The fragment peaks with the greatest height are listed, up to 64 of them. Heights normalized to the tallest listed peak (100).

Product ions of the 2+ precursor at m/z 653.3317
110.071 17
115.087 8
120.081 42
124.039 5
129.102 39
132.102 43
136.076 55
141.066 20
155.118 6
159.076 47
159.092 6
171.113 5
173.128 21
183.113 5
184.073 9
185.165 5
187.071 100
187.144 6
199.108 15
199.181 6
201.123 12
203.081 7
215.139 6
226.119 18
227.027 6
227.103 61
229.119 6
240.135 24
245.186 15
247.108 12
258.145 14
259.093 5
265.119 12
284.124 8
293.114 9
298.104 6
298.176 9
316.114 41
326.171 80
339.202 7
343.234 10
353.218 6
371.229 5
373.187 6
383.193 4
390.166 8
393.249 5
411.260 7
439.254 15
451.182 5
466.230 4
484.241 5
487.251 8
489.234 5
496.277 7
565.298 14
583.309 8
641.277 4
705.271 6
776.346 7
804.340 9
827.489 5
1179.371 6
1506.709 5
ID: GEEYPEVLGSIL, 99%
Modifications: none
Chemical formula: C59H92N12O21
Calculated mass: 1304.6500 Da
Explained intensity: 51%
Cleavages seen: 7 of 11
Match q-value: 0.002
Species: Homo sapiens
Stretches of unproven order: G1-E2, P5-E6, L8-S10
Ions assigned:
y1 132.102
imm. Y 136.076
a2 159.076
b2 187.071
internal LGS-18 240.135
y2 245.186
internal LGS 258.145
b3-18 298.104
b3 316.114
internal PEV 326.171
y4-18 371.229
internal EYP 390.166
internal PEVL 439.254
internal YPEV 489.234
internal PEVLG 496.277
internal PEVLGS 583.309
b6 705.271
a7 776.346
b7 804.340
y8 827.489

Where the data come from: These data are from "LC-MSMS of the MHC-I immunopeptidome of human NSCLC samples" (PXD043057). Sample origin: Homo sapiens. Sample details: material: lung tumor tissue; clinical group: non-small cell lung carcinoma; extract: MHC class I immunoprecipitation (W6/32), eluted peptides. Which protease was used? None; the peptides were measured undigested. MS used: orbitrap.